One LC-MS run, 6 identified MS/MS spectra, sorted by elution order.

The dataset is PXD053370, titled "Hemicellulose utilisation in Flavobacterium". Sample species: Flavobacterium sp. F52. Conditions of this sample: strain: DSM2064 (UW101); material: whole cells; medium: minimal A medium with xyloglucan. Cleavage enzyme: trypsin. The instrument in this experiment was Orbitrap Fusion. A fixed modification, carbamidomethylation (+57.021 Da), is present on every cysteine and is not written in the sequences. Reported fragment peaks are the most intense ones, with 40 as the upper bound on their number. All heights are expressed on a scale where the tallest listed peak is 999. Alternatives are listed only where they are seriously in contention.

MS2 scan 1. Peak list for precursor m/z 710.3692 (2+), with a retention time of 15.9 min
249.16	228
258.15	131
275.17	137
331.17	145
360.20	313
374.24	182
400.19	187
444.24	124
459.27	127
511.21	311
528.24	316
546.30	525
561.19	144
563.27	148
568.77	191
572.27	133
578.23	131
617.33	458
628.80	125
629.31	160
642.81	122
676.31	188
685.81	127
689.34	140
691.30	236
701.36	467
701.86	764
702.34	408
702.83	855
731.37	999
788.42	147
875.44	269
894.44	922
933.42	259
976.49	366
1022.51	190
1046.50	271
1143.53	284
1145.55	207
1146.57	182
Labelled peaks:
275.17: y2 +QK
374.24: y3 +V
788.42: y7
875.44: y8 +S
976.49: y9 +T
444.24: b4
689.34: b7 +TSG
933.42: b9 +DE
1046.50: b10 +L
258.15: y2-NH3
628.80: b12-NH3^2+
701.36: prec-H2O^2+
701.86: prec-NH3^2+
629.31: b12-NH3^2+ iso1
First choice: KSDITSGDELVQK, 99%
PTMs: none
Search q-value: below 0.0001
Precursor neutral mass: 1418.724 Da
Stretches of unproven order: K1-I4, D8-E9, Q12-K13
Apparently also in the isolation window: IGDNQYNASVANR, charge 2, m/z 711.34; its peaks: y3 360.20, y4 459.27, b5 528.24, y5 546.30, b6 691.30, y7 731.37, y8 894.44, y9 1022.51

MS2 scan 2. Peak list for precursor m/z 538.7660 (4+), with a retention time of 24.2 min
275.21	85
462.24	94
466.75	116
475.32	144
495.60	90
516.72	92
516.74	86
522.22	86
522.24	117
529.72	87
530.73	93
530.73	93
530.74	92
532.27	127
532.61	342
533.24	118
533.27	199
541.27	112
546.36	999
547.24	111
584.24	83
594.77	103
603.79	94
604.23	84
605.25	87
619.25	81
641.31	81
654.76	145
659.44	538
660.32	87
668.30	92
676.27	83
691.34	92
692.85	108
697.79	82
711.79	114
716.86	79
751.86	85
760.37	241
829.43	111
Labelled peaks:
275.21: y2 +KK
475.32: y4 +SL
546.36: y5 +A
659.44: y6 +I
654.76: b11^2+
711.79: b12^2+ +N
604.23: internal-PDYNN
First choice: AYM[Oxidation]NSVHPDYNNAIASLKK, 90%
PTMs: oxidation on M3
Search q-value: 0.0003
Precursor neutral mass: 2151.035 Da
Stretches of unproven order: A1-N11, S16-L17

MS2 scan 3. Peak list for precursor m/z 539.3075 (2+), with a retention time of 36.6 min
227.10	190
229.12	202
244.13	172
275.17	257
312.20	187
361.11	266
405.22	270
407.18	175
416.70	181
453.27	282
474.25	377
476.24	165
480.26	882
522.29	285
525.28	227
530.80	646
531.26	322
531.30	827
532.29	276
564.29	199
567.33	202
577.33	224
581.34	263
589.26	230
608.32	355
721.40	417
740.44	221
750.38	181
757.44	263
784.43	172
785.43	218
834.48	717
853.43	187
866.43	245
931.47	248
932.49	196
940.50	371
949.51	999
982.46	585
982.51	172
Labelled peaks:
480.26: y3 +WFK
608.32: y4 +Q
721.40: y5 +L
834.48: y6 +I
949.51: y7 +D
244.13: b2 +KD
784.43: b6
932.49: y7-NH3
227.10: b2-NH3
453.27: b4-NH3
530.80: prec-NH3^2+
229.12: internal-DI
531.30: prec-NH3^2+ iso1
First choice: KDILQWFK, 99%
PTMs: none
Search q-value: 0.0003
Precursor neutral mass: 1076.600 Da
Stretches of unproven order: F7-K8

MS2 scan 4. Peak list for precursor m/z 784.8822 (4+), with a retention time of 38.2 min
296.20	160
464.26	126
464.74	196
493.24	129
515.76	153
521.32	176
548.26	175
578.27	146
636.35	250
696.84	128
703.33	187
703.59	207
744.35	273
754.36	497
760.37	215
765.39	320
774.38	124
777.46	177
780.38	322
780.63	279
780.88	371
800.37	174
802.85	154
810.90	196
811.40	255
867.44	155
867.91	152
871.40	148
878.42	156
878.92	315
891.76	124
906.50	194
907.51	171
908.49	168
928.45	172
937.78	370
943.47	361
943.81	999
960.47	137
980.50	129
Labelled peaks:
521.32: y4
636.35: y5 +D
765.39: y6 +E
928.45: y7 +Y
464.74: y7^2+
802.85: y13^2+
578.27: y14^3+ +K
744.35: y18^3+
891.76: y22^3+
703.33: y23^4+ +H
464.26: b4
777.46: b7 +SLI
906.50: b8 +E
780.38: prec-H2O^4+
780.63: prec-NH3^4+
703.59: y23^4+ iso1
780.88: prec-NH3^4+ iso1
First choice: VNIHSLIEPTNWKEETSETYEDFAKR, 90%
PTMs: none
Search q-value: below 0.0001
Precursor neutral mass: 3135.500 Da
Stretches of unproven order: V1-I3, S5-I7, P9-W12, E14-T19, F23-R26

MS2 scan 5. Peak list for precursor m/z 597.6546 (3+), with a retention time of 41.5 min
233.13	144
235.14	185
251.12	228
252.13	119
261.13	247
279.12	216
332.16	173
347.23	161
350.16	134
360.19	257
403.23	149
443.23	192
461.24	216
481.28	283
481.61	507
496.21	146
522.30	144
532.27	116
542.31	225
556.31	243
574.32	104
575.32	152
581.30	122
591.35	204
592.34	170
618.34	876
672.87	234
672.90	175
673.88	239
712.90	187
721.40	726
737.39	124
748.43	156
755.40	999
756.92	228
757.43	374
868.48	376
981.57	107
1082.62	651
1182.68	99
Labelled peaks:
347.23: y3 +SLK
618.34: y6 +GVD
755.40: y7 +H
868.48: y8 +I
981.57: y9 +L
1082.62: y10 +T
591.35: y11^2+ +V
672.87: y12^2+ +Y
721.40: y13^2+ +P
481.28: y13^3+
756.92: y14^2+ +A
279.12: b2 +FM
350.16: b3 +A
737.39: y7-H2O
251.12: a2
261.13: internal-PY
332.16: internal-APY
360.19: internal-PYV
461.24: internal-PYVT
574.32: internal-PYVTL
757.43: y14^2+ iso1
First choice: FMAPYVTLIHGVDSLK, 99%
PTMs: none
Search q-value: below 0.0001
Precursor neutral mass: 1789.942 Da
Stretches of unproven order: F1-M2, G11-D13, S14-K16

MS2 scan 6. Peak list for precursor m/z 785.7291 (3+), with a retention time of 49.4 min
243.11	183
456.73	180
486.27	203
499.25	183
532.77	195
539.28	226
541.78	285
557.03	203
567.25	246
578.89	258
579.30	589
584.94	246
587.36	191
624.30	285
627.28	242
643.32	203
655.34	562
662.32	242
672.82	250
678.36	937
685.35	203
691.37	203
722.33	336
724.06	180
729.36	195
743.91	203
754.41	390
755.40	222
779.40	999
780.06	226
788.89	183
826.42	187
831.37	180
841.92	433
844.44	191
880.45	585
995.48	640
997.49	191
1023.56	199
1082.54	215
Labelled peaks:
579.30: y4
678.36: y5 +V
779.40: y6 +T
880.45: y7 +T
995.48: y8 +D
655.34: b6
754.41: b7 +V
841.92: y15-H2O^2+
1082.54: b11-H2O
780.06: prec-NH3^3+
First choice: ILDNQAVGTSTFLDTTVEFQR, 90%
PTMs: none
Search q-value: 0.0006
Precursor neutral mass: 2354.165 Da
Stretches of unproven order: I1-A6, G8-L13, E18-R21